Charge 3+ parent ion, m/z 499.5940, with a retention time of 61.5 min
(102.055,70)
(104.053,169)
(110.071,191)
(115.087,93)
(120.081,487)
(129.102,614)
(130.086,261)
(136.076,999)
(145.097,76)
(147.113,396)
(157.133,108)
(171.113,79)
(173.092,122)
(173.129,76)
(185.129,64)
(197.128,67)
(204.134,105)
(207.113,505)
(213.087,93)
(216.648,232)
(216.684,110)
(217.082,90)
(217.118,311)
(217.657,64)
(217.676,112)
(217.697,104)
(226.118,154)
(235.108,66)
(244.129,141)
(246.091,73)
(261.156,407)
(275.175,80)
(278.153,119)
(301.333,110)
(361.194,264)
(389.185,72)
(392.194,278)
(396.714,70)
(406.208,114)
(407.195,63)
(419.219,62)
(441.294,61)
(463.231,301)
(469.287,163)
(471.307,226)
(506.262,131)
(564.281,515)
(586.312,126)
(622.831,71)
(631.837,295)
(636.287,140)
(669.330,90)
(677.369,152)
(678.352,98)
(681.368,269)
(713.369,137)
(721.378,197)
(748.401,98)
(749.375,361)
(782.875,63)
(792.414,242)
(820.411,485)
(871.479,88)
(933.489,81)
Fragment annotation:
mz,ion
136.076,Imm-Y
129.102,y(1)-18
564.281,y(5)
207.113,a(2)
820.411,b(8)
261.156,y(2)
147.113,y(1)
749.375,b(7)
463.231,y(4)
631.837,y(12)^2
392.194,y(3)
130.086,y(1)-17
792.414,a(8)
721.378,a(7)
104.053,Imm-M
677.369,y(6)
244.129,y(2)-17
636.287,b(6)
713.369,y(13)^2
173.092,int TA
157.133,int LA-28
748.401,y(7)
933.489,b(9)
171.113,int GL
145.097,int TA-28
246.091,int MN
622.831,y(12)-18^2
235.108,b(2)
185.129,int LA
Best hit: AYGRMGLALTAMNK
Reliability: very high, 99%
Modifications: none
Calculated mass: 1495.7639 Da
Precursor mass error: -2.5 ppm
Explained intensity: 62%
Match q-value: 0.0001
Protein match: Small glutamine-rich tetratricopeptide repeat-containing protein beta (Sgtb, Q8VD33)
Species: Mus musculus
Measured neutral mass: 1495.760 Da

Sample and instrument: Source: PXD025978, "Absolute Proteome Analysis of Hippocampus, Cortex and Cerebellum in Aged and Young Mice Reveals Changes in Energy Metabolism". The specimen is from Mus musculus. The sample: strain: C57BL/10J; extract: SDS lysate, MED FASP LysC and trypsin digest. Peptides were generated by digestion with trypsin. Instrument and fragmentation method: Q Exactive HF, HCD.